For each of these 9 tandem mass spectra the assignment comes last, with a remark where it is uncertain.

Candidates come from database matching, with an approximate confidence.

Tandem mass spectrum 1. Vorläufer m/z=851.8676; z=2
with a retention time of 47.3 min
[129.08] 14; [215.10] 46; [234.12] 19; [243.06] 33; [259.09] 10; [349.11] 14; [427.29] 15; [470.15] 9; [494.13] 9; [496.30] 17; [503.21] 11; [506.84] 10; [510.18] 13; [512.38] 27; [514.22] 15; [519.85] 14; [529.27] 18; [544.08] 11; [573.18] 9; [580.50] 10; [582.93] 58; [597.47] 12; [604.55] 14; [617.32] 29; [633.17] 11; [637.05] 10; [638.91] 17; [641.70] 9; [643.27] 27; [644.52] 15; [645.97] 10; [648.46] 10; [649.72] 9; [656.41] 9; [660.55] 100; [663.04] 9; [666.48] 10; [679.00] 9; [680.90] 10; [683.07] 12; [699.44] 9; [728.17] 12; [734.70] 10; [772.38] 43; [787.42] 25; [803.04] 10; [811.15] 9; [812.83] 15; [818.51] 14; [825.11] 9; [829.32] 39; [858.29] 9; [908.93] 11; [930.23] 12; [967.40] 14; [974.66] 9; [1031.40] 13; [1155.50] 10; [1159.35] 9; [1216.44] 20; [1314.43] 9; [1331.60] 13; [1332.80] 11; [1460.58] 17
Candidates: {"IEEN[Deamidated]GQTTWMYDSK": "90%"}
Peak identities: 129.08 (y1-H2O); 215.10 (a2); 234.12 (y2); 243.06 (b2); 349.11 (y3); 470.15 (b4-NH3); 544.08 (b5); 580.50 (y9++); 643.27 (y5); 666.48 (y11++); 829.32 (y6); 930.23 (y7); 1031.40 (y8); 1159.35 (y9); 1216.44 (y10); 1331.60 (y11); 1460.58 (y12)

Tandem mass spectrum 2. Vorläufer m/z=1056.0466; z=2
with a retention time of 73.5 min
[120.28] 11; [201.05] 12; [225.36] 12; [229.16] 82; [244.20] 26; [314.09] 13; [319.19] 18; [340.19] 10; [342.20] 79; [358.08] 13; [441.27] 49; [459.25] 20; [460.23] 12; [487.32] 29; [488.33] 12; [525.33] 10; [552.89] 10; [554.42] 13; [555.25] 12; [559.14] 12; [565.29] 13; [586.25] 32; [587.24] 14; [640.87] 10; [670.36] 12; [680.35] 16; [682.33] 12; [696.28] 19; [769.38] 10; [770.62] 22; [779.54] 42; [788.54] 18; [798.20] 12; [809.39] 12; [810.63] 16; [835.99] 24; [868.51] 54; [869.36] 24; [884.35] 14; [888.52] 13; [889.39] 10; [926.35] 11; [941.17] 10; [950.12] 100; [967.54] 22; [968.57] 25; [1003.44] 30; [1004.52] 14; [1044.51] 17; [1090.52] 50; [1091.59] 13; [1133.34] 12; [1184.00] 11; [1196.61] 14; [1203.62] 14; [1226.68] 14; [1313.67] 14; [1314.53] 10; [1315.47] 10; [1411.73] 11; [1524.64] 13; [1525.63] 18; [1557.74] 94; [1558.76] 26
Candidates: {"VIPMLPEQLSN[Deamidated]GLC[Carbamidomethyl]SLNPK": "90%"}
Peak identities: 244.20 (y2); 340.19 (y3-H2O); 358.08 (y3); 441.27 (b4); 554.42 (b5); 779.54 (y14++); 835.99 (y15++); 888.52 (y8); 950.12 (y17++); 1003.44 (y9); 1090.52 (y10); 1203.62 (y11); 1313.67 (y12-H2O); 1314.53 (y12-H2O iso1); 1557.74 (y14); 1558.76 (y14 iso1)

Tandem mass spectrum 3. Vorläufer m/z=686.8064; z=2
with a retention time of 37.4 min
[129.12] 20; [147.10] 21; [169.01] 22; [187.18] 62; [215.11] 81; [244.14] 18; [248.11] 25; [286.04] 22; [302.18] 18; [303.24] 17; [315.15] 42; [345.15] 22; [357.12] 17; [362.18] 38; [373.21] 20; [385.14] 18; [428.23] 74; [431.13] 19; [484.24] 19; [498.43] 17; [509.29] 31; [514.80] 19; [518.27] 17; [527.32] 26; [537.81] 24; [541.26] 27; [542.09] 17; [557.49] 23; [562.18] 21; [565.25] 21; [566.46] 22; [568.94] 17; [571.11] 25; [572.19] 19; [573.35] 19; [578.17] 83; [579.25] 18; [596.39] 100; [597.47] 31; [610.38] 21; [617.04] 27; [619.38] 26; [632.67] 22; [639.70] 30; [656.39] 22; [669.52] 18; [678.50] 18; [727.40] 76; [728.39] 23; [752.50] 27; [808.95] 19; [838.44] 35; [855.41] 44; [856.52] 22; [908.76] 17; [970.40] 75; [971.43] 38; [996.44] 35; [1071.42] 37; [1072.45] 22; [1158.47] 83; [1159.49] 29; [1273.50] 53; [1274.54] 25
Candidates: {"VDSTDQMSFNTK": "99%"}
Peak identities: 129.12 (y1-H2O); 147.10 (y1); 187.18 (a2); 215.11 (b2); 248.11 (y2); 302.18 (b3); 345.15 (y3-NH3); 362.18 (y3); 385.14 (b4-H2O); 428.23 (y7++); 509.29 (y4); 518.27 (b5); 596.39 (y5); 597.47 (y5 iso1); 727.40 (y6); 728.39 (y6 iso1); 855.41 (y7); 856.52 (y7 iso1); 970.40 (y8); 971.43 (y8 iso1); 1071.42 (y9); 1072.45 (y9 iso1); 1158.47 (y10); 1159.49 (y10 iso1); 1273.50 (y11); 1274.54 (y11 iso1)

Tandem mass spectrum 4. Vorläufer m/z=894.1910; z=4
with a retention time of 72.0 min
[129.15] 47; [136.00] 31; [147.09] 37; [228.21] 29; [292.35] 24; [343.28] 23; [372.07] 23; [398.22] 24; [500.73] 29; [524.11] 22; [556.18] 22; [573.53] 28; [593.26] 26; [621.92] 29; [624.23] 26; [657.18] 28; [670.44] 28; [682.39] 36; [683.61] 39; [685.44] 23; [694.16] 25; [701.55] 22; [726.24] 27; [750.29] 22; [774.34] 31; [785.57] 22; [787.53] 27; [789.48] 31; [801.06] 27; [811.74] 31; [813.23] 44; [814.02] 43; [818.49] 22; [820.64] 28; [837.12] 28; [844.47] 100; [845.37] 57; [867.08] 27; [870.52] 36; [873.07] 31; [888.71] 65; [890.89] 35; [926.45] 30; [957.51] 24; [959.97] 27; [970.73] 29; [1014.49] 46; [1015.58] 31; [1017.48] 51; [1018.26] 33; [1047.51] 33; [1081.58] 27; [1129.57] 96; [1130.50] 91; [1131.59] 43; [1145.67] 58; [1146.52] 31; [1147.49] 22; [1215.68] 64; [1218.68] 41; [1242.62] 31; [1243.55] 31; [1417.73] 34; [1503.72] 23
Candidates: {"GDYKPNVNEQPGSASVVQSISSSLN[Deamidated]GIGYSGIGYK": "90%"}
Peak identities: 129.15 (y1-H2O); 136.00 (immonium Y); 147.09 (y1); 573.53 (b10++); 621.92 (b11++ or y12++); 624.23 (y6); 694.16 (b13++); 774.34 (b7); 787.53 (y7); 844.47 (y8); 845.37 (y8 iso1); 957.51 (y9); 970.73 (b19-H2O++); 1014.49 (y10); 1017.48 (b9); 1129.57 (y11); 1145.67 (b10); 1146.52 (b10 iso1); 1242.62 (y12 or b11); 1503.72 (y15)

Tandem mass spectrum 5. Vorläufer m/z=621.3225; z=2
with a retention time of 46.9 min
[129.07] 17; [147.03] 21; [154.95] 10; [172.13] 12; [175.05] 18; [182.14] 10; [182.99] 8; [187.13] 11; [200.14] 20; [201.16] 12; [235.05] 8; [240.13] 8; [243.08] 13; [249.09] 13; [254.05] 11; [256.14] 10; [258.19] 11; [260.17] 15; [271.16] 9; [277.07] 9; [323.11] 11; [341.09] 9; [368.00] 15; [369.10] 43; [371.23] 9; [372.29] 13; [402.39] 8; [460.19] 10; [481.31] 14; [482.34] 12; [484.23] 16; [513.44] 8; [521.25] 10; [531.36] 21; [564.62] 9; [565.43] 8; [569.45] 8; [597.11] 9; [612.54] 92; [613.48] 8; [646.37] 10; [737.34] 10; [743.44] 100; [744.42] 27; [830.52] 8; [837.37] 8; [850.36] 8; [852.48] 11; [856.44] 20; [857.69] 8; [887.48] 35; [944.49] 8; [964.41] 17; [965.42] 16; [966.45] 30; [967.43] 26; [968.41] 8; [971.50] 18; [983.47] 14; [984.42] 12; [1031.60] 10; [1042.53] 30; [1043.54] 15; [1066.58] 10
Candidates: no peptide assigned

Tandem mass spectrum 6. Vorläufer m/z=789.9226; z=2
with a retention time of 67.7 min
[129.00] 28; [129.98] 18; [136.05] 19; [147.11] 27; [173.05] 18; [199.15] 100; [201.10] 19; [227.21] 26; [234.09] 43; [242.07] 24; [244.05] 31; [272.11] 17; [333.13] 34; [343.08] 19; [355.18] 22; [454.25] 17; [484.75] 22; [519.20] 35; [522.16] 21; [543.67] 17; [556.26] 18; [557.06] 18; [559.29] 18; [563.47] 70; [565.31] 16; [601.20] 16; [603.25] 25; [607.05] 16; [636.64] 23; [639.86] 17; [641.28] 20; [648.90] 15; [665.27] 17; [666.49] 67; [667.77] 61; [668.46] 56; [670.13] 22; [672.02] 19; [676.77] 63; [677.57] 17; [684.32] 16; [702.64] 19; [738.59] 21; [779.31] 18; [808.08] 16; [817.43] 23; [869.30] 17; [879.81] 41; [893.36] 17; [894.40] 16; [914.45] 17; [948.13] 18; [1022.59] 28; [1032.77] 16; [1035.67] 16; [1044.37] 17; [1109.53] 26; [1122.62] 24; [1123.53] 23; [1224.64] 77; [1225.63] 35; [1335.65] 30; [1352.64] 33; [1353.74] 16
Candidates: {"LLQN[Deamidated]SENIFSVVSK": "98%"}
Peak identities: 129.00 (y1-H2O); 147.11 (y1); 199.15 (a2); 227.21 (b2); 234.09 (y2); 333.13 (y3); 355.18 (b3); 519.20 (y5); 666.49 (y6); 676.77 (y12++); 779.31 (y7); 893.36 (y8); 1022.59 (y9); 1109.53 (y10); 1224.64 (y11); 1225.63 (y11 iso1); 1335.65 (y12-NH3); 1352.64 (y12); 1353.74 (y12 iso1)

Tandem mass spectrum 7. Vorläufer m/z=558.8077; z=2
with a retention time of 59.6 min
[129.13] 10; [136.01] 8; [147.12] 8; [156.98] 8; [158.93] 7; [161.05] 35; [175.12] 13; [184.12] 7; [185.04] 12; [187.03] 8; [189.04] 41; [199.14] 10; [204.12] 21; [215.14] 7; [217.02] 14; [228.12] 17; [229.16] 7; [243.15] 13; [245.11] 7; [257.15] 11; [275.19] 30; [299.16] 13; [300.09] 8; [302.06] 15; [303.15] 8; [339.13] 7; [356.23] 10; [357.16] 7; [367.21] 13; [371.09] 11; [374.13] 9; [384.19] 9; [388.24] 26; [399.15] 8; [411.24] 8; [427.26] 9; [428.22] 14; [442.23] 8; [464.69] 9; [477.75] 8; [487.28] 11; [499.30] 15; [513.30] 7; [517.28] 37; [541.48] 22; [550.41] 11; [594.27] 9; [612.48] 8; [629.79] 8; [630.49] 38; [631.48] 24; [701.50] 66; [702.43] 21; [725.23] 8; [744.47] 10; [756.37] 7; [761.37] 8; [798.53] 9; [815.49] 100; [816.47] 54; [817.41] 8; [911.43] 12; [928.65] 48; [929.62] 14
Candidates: {"GMINALEIAGK": "99%"}
Peak identities: 129.13 (y1-H2O); 147.12 (y1); 161.05 (a2); 187.03 (y2-NH3); 189.04 (b2); 204.12 (y2); 257.15 (y3-H2O); 275.19 (y3); 302.06 (b3); 388.24 (y4); 399.15 (b4-NH3); 487.28 (b5); 499.30 (y5-H2O); 517.28 (y5); 612.48 (y6-H2O); 630.49 (y6); 701.50 (y7); 702.43 (y7 iso1); 815.49 (y8); 816.47 (y8 iso1); 928.65 (y9); 929.62 (y9 iso1)

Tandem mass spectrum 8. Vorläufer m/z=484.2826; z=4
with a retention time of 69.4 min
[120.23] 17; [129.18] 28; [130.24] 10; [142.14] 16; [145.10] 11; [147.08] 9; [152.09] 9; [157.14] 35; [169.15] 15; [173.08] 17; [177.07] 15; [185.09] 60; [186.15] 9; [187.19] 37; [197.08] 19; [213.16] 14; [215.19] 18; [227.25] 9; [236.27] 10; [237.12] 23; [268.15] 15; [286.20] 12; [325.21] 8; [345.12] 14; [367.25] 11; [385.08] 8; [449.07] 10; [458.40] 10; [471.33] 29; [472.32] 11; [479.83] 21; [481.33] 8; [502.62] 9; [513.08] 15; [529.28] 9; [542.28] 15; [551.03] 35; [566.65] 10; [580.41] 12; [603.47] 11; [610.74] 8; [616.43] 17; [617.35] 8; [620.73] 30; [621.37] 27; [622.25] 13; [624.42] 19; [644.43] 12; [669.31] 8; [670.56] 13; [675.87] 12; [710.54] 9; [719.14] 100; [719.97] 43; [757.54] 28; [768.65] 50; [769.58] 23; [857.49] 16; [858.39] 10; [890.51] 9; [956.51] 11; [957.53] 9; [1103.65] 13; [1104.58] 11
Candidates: {"LTAIVPVHFVGED[Methyl]APVKK": "55%", "LTAIVPVHFVGE[Methyl]DAPVKK": "30%"}
Localization is not certain.
Peak identities, taking the likeliest candidate: 120.23 (immonium F); 147.08 (y1); 187.19 (a2); 197.08 (b2-H2O); 215.19 (b2); 236.27 (y4++); 268.15 (b3-H2O); 286.20 (b3); 471.33 (y4); 472.32 (y4 iso1); 542.28 (y5); 620.73 (y11++); 670.56 (y12++); 719.14 (y13++); 768.65 (y14++); 857.49 (y8); 858.39 (y8 iso1); 956.51 (y9); 1103.65 (y10); 1104.58 (y10 iso1)

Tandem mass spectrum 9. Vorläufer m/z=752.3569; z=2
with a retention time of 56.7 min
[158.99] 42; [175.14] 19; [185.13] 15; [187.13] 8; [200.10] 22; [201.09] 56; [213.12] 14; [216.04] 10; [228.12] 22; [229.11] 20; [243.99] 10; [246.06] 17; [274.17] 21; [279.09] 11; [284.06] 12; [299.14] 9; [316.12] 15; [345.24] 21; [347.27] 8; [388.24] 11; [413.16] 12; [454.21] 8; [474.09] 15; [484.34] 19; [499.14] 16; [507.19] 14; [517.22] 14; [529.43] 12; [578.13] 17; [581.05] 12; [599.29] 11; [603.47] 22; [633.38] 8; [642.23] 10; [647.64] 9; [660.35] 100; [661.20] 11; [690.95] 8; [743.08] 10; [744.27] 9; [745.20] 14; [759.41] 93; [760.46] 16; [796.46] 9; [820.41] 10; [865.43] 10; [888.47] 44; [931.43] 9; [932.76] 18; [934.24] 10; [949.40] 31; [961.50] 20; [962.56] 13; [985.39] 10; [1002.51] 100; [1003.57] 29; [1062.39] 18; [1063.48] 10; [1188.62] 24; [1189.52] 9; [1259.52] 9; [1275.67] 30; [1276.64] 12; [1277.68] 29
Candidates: {"DISWNEVGEEAVR": "99%"}
Peak identities: 158.99 (immonium W); 175.14 (y1); 201.09 (a2); 229.11 (b2); 274.17 (y2); 316.12 (b3); 345.24 (y3); 599.29 (b5-NH3); 603.47 (y5); 660.35 (y6); 661.20 (y6 iso1); 745.20 (b6); 759.41 (y7); 760.46 (y7 iso1); 888.47 (y8); 1002.51 (y9); 1003.57 (y9 iso1); 1188.62 (y10); 1189.52 (y10 iso1); 1275.67 (y11); 1276.64 (y11 iso1)

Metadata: The protein sample was treated with trypsin for digestion. MS2 spectra: HCD, acquired on Orbitrap Fusion. Fragment m/z values are accurate only to about 0.5.